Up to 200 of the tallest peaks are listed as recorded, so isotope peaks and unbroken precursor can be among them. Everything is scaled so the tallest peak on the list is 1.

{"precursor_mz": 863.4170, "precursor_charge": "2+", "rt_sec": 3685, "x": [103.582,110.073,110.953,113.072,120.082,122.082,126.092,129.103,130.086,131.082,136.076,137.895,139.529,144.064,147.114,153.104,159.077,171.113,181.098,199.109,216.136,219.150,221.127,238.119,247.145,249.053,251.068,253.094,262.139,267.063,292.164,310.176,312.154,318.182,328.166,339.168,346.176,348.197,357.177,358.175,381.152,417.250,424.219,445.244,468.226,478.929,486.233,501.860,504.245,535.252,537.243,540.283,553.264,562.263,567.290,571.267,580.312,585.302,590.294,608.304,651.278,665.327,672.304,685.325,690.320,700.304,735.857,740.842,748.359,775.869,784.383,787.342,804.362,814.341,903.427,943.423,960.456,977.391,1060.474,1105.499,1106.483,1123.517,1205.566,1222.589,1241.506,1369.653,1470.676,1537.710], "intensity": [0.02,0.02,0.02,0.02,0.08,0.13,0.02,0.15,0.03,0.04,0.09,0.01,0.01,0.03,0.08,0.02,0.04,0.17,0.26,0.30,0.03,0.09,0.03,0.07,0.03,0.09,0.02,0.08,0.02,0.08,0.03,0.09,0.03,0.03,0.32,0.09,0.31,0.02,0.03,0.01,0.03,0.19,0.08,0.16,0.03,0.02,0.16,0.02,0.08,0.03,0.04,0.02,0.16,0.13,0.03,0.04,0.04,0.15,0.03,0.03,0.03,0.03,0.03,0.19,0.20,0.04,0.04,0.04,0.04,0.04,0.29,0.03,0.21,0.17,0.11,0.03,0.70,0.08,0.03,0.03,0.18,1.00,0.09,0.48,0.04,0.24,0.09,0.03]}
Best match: GTPTFVYGVNHENYK
Estimated confidence: almost certain, 99%
Other candidates: none close
PTMs: none; Molecular formula: C79H112N20O24; Theoretical neutral mass: 1724.8158 Da; Explained intensity: 81%; Bond coverage: 13 of 14; Precursor neutral mass: 1724.819 Da; Residues the ladder does not order: G1-T2
Fragment annotation: Imm-H (110.073), Imm-F (120.082), y_1-18 (129.103), y_1-17 (130.086), a_2 (131.082), Imm-Y (136.076), y_1 (147.114), b_2 (159.077), int TP-28 (171.113), int TP-18 (181.098), int TP (199.109), int FV-28 (219.150), b_3-18 (238.119), int FV (247.145), y_2-18 (292.164), y_2 (310.176), int PTF-18 (328.166), b_4-18 (339.168), int PTF (346.176), b_4 (357.177), int NHE (381.152), y_3 (424.219), int PTFV (445.244), b_5-18 (486.233), b_5 (504.245), y_4-18 (535.252), y_4 (553.264), y_9^2+ (562.263), b_6-18 (585.302), int PTFVY (608.304), int PTFVYG (665.327), y_5-18 (672.304), y_11^2+ (685.325), y_5 (690.320), y_12^2+ (735.857), b_7-18 (748.359), y_13-17^2+ (775.869), y_13^2+ (784.383), y_6-17 (787.342), y_6 (804.362), y_7 (903.427), y_8-17 (943.423), y_8 (960.456), y_9-18 (1105.499), y_9-17 (1106.483), y_9 (1123.517), y_10-17 (1205.566), y_10 (1222.589), y_11 (1369.653)

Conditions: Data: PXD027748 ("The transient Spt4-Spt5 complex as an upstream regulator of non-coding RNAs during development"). This sample is of Paramecium tetraurelia origin. Sample details: material: whole-cell extract; time: beginning of sexual cycle (meiosis); medium: WGP medium, then starved; extract: anti-FLAG immunoprecipitate. The digesting enzyme was trypsin. Spectrometer: Q Exactive.